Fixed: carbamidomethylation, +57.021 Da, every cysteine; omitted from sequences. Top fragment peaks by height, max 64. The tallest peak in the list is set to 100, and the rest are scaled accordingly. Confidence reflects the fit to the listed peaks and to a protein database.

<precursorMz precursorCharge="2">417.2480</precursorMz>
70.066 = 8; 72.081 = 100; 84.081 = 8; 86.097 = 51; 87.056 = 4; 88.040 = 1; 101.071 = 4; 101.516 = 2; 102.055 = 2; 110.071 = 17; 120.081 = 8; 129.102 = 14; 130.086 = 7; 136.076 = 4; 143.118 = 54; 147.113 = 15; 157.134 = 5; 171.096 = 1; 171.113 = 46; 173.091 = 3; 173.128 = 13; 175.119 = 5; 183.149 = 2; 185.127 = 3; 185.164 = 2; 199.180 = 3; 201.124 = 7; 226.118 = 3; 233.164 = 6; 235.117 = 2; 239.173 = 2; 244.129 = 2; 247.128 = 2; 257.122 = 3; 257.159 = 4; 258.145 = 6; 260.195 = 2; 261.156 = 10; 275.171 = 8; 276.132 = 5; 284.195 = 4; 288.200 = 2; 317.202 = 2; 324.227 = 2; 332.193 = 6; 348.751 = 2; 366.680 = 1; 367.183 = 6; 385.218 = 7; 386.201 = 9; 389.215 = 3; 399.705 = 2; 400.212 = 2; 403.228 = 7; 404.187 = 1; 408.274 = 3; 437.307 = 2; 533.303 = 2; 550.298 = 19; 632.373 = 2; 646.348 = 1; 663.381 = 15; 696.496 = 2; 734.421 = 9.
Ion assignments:
72.081  imm. V
84.081  imm. K-NH3
86.097  imm. L/I
101.071  imm. Q
120.081  imm. F
129.102  y1-H2O
130.086  y1-NH3
143.118  a2
147.113  y1
157.134  int. AL-CO
171.113  b2
185.127  int. AL
257.122  int. QQ
257.159  y2-H2O
258.145  y2-NH3
275.171  y2
276.132  int. FQ
284.195  b3
332.193  y5^2+
385.218  y3-H2O
386.201  y3-NH3
389.215  int. LFQ
403.228  y3
550.298  y4
646.348  y5-NH3
663.381  y5
734.421  y6
Proposed peptide: VALFQQK - 99%
Mods: none
Chemical formula: C39H64N10O10
Mass error: +0.9 ppm
Share of listed intensity explained: 76%
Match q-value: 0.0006
Protein's organism: Psylliodes chrysocephalus
Neutral mass: 832.481 Da

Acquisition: Organism of origin: Psylliodes chrysocephalus. Experimental condition: material: whole body, adult females (pool of 4). Protease used: trypsin. MS instrument: Q Exactive | fragmentation: HCD.